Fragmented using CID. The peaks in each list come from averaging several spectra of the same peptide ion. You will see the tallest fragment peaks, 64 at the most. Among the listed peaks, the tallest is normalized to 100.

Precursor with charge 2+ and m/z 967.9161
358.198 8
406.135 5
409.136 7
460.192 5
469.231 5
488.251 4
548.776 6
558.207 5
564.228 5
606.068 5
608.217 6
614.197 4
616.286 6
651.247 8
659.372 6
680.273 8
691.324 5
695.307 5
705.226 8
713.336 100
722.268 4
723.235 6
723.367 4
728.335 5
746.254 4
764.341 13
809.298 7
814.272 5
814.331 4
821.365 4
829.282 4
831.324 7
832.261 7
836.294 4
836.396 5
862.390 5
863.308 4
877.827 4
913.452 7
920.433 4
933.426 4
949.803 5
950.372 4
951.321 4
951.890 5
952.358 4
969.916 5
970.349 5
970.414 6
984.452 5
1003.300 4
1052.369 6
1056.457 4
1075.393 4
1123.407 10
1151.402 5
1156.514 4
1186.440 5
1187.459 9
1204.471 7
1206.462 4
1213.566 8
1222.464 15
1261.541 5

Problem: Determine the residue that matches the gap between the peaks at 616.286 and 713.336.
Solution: The separation is 97.050, consistent with proline (P) at residue mass 97.053.

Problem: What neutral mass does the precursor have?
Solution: 1933.818 Da, from (m/z − 1.00728) × 2.

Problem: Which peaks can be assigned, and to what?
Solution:
* 358.198 = y3 +PNK
* 616.286 = y5 +EE
* 713.336 = y6 +P
* 913.452 = y8 +TV
* 1213.566 = y11 +NDA
* 608.217 = b5
* 722.268 = b6 +N
* 836.294 = b7 +N
* 951.321 = b8 +D
* 1123.407 = b10 +AT
* 1222.464 = b11 +V
* 469.231 = y4-18
* 705.226 = b6-17
* 1204.471 = b11-18

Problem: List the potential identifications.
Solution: FEDTDNNDATVPEEPNK [99%]

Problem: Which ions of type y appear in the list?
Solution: y3, y5, y6, y8 and y11.

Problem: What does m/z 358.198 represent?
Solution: The peak at m/z 358.198 is assigned to y3, which represents the last 3 residues (PNK), charge 1+.

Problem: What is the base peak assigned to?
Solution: The signal at m/z 713.336 is annotated y6: the last 6 residues (PEEPNK), charge 1+.

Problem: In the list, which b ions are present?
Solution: b5, b6, b7, b8, b10 and b11.